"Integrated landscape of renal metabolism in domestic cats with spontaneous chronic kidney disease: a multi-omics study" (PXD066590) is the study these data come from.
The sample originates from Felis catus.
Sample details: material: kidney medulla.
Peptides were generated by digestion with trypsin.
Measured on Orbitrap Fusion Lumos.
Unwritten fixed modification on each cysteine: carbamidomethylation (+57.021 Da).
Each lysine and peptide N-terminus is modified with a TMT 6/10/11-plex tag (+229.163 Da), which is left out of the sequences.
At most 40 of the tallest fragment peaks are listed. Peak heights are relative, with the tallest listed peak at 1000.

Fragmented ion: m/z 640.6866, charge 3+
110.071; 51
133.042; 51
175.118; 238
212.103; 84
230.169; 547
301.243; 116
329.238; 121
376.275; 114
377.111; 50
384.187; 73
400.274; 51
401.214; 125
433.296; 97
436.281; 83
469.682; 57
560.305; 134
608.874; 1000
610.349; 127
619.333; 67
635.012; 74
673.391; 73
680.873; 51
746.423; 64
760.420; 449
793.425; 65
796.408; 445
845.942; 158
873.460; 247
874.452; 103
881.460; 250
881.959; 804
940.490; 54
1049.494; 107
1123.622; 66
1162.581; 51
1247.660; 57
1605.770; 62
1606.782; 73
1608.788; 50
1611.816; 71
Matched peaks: y1 at 175.118; y3 at 401.214; y5²⁺ at 436.281; y8 at 1247.660; y9²⁺ at 680.873; y11²⁺ at 796.408; b1 at 329.238; b2 at 400.274; b3 at 560.305; b4 at 673.391; b5 at 760.420; b7 at 1049.494; b8 at 1162.581; b11²⁺ at 873.460; y3-NH3 at 384.187; a1 at 301.243; prec-NH3³⁺ at 635.012; internal SCE at 377.111; Imm-C(cam) at 133.042; cleaved tag at 230.169
Matches:
- VACLSCELKPER | confident
PTMs: only the fixed ones
Molecular formula: C76[13C]8H144N20[15N]2O24S2
Matched intensity: 48%
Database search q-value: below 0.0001
Source protein: Dipeptidyl peptidase 4 (DPP4, Q9N2I7)
Residues: 441-452
Species: Felis catus
Observed mass: 1919.038 Da